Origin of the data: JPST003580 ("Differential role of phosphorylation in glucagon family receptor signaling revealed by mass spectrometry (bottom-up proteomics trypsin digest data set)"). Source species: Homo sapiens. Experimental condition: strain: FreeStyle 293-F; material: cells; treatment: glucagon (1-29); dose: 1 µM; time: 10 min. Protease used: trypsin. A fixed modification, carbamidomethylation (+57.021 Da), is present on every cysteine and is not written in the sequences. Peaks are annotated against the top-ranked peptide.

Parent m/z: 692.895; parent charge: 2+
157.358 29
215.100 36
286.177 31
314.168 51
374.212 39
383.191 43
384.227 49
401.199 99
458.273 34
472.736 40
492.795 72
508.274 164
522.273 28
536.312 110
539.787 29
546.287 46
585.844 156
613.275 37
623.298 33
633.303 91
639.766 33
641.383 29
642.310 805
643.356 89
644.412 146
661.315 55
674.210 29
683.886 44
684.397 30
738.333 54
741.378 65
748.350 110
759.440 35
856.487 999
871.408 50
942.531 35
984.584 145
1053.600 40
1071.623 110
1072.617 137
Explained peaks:
856.487  y8
585.844  y11 2+
644.412  y6
984.584  y9
1072.617  y10 M+1
536.312  y10 2+
1071.623  y10
401.199  b4
643.356  y12 2+
492.795  y9 2+
741.378  b7
314.168  b3
683.886  precursor-H2O 2+
383.191  b4-H2O
1053.600  y10-H2O
215.100  b2
759.440  y7
286.177  a3
Putative peptide: VDVSKPDLTAALR
Estimated confidence: 0.99
Mods: none; Elemental formula: C60H105N17O20; Species: Homo sapiens; Measured neutral mass: 1383.775 Da